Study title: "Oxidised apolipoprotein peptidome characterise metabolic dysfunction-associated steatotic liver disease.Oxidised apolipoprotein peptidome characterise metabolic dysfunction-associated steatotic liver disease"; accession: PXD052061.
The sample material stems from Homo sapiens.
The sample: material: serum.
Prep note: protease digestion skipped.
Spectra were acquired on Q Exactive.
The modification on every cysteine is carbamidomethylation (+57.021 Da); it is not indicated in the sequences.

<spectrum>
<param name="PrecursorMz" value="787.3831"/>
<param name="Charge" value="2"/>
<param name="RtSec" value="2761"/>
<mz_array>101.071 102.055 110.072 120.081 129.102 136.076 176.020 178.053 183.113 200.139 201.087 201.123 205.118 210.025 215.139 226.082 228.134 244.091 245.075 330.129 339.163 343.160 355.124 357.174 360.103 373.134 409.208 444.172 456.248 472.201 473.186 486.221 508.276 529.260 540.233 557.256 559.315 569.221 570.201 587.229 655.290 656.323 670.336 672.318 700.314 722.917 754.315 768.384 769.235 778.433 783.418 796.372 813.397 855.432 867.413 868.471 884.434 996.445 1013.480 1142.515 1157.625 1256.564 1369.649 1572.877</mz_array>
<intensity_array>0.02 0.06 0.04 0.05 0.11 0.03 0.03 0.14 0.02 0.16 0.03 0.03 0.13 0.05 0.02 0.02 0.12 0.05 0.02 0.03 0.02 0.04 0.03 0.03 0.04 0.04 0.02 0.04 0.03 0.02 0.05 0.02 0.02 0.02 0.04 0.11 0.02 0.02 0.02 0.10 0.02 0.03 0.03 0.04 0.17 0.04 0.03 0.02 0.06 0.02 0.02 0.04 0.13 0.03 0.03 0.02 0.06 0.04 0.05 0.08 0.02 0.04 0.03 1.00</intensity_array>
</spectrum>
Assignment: NLDEDIIAEENIVS (0.99)
Formula: C66H108N16O28 | Precursor mass error: -0.2 ppm | Explained intensity: 43% | Bond coverage: 11 of 13 | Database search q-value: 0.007 | Protein match: Complement C3 (C3, P01024) | Residues: 750-763 | Neutral mass: 1572.752 Da
Identified fragments: 205.12 (y2) | 228.13 (b2) | 343.16 (b3) | 472.20 (b4) | 587.23 (b5) | 700.31 (b6) | 813.40 (b7) | 884.43 (b8) | 1013.48 (b9) | 1142.52 (b10) | 1256.56 (b11) | 1369.65 (b12) | 672.32 (y6-18) | 569.22 (b5-18) | 570.20 (b5-17) | 796.37 (b7-17) | 867.41 (b8-17) | 996.45 (b9-17) | 200.14 (a2) | 330.13 (internal AEE) | 339.16 (internal ENI-18) | 355.12 (internal EEN-18) | 357.17 (internal ENI) | 360.10 (internal DED) | 373.13 (internal EEN) | 444.17 (internal AEEN) | 456.25 (internal ENIV) | 473.19 (internal LDED) | 486.22 (internal EENI) | 102.06 (E immonium)